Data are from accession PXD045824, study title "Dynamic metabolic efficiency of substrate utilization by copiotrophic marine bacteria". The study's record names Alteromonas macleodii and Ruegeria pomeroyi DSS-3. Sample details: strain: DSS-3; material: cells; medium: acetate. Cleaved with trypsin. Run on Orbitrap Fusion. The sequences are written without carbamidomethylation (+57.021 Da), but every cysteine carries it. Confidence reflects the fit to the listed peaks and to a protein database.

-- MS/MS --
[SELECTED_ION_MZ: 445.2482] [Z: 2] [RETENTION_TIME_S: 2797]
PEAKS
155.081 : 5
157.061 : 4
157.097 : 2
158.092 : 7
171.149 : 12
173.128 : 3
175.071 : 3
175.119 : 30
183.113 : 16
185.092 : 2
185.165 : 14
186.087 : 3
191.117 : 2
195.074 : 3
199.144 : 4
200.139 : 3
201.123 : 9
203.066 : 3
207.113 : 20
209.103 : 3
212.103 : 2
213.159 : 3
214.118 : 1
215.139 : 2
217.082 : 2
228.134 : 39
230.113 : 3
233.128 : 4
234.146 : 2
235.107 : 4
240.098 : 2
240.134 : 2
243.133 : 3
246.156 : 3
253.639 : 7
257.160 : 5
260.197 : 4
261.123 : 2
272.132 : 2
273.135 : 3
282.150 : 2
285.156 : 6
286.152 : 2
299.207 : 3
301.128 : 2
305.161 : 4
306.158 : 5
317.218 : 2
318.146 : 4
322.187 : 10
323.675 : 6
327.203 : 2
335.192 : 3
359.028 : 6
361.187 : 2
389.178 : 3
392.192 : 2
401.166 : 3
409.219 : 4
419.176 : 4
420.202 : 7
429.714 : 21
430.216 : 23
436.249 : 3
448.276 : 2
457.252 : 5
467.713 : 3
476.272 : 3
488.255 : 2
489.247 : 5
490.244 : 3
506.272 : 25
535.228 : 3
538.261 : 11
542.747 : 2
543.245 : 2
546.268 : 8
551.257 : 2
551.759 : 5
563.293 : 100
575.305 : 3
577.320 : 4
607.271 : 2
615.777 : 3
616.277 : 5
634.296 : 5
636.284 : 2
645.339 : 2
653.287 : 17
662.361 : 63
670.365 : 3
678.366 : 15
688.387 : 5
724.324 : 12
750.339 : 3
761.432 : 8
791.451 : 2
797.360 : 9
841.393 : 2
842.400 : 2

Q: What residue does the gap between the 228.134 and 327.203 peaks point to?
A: The spacing of 99.069 matches valine (V), whose residue mass is 99.068.

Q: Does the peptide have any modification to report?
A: No modifications to list.

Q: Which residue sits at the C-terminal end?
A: It is arginine (R).

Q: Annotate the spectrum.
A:
  155.08 int. GP
  157.10 int. VG
  158.09 y1-NH3
  171.15 int. VV-CO
  175.12 y1
  199.14 int. VV
  200.14 a3
  207.11 int. YA-CO
  228.13 b3
  233.13 int. PY-CO
  235.11 int. YA
  246.16 y2
  253.64 y4²⁺
  261.12 int. PY
  282.15 y5²⁺
  299.21 a4
  318.15 int. GPY
  327.20 b4
  392.19 y3-NH3
  409.22 y3
  489.25 y4-NH3
  506.27 y4
  546.27 y5-NH3
  563.29 y5
  645.34 y6-NH3
  662.36 y6
  761.43 y7

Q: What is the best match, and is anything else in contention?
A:
#1 GAVVGPYAR [99%]
Further peaks fit a co-eluting peptide: VITTSEIK (2+, m/z 445.76): b2 213.16, y2 260.20, y4 476.27, y5 577.32, y6 678.37, y7 791.45